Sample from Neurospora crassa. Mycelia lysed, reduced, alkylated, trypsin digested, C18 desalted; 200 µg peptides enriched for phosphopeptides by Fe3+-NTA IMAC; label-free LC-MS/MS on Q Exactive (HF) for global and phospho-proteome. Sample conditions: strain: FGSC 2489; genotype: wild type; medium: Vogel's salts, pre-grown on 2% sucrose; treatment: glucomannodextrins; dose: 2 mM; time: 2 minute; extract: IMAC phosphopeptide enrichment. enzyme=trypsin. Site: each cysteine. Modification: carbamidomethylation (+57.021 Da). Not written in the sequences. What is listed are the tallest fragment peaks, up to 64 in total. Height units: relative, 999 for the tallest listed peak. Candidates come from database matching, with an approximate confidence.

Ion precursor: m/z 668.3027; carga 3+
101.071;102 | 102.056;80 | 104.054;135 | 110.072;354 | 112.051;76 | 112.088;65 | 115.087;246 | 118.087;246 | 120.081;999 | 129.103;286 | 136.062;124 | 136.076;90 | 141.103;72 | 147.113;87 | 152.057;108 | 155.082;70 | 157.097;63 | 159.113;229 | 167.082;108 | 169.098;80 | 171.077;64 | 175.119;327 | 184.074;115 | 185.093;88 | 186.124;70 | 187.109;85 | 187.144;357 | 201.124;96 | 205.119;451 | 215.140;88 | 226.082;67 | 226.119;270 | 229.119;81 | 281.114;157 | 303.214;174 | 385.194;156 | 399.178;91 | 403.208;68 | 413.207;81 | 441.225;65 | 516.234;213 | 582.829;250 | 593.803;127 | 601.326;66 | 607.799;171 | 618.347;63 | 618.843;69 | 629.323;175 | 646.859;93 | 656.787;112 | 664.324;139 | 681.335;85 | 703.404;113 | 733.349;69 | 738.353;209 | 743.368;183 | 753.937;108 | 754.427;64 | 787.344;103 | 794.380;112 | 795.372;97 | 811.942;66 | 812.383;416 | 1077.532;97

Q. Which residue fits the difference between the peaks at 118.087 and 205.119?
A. With a residue mass of 87.032, serine (S) matches the gap of 87.032.

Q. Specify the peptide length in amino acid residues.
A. A total of 17 residues.

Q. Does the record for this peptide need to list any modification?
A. Yes, record phosphorylation on S7.

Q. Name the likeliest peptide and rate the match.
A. RNNMLNS[Phospho]PPAHFNPQSV (prob. 99%)

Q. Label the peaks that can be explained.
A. 118.09 (y1 +V) | 205.12 (y2 +S) | 385.19 (b3 +RNN) | 516.23 (b4 +M) | 629.32 (b5 +L) | 743.37 (b6 +N) | 656.79 (b11++) | 787.34 (b13++ +FN) | 187.11 (y2-H2O) | 413.21 (y4-NH3) | 441.23 (y8-H2O++) | 812.38 (b7-H3PO4) | 1077.53 (b10-H3PO4) | 607.80 (b11-H3PO4++) | 681.34 (b12-H3PO4++) | 738.35 (b13-H3PO4++) | 601.33 (a5) | 141.10 (internal-PA-CO) | 169.10 (internal-PA) | 226.12 (internal-PQ) | 399.18 (internal-HFN) | 403.21 (internal-PPAH) | 664.32 (internal-PPAHFN) | 101.07 (imm(Q)) | 104.05 (imm(M)) | 110.07 (imm(H)) | 112.09 (imm(R-NH3)) | 120.08 (imm(F))

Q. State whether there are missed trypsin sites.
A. It contains 1, located after R1.

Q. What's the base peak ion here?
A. At m/z 120.081 the ion is imm(F), which denotes the immonium ion of phenylalanine.